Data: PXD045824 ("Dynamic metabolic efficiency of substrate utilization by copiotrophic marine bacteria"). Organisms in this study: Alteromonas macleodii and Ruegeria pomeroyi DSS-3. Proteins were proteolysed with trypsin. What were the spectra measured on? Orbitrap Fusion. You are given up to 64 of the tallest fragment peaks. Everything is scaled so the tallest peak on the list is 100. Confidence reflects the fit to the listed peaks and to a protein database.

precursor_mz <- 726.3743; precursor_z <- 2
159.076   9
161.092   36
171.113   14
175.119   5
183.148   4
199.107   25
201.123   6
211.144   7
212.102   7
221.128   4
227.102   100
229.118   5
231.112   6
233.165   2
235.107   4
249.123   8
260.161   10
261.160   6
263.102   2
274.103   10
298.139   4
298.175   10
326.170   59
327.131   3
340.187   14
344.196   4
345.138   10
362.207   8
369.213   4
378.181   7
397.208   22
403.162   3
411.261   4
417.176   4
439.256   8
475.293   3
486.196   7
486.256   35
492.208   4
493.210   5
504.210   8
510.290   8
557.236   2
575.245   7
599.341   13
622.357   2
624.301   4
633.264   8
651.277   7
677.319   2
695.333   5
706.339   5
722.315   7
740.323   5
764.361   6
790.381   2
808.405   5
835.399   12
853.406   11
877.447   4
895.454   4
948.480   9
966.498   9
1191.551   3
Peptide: ASADFTFLLPEVAA (99%)
Formula: C68H102N14O21; Calculated monoisotopic mass: 1450.7344 Da; Intensity explained: 49%; Backbone bonds with an ion: 8 of 13; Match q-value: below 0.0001; Protein's organism: Ruegeria pomeroyi; Measured neutral mass: 1450.734 Da
Fragment matches:
b2	159.08
y2	161.09
b3-H2O	212.10
y3	260.16
SAD internal	274.10
PEV internal	326.17
b4-H2O	327.13
LPE internal	340.19
TFL-H2O internal	344.20
b4	345.14
TFL internal	362.21
PEVA internal	397.21
LPEV internal	439.26
TFLL internal	475.29
y5	486.26
b5	492.21
b6-H2O	575.25
y6	599.34
b7-H2O	722.32
b7	740.32
b8-H2O	835.40
b8	853.41
b9-H2O	948.48
b9	966.50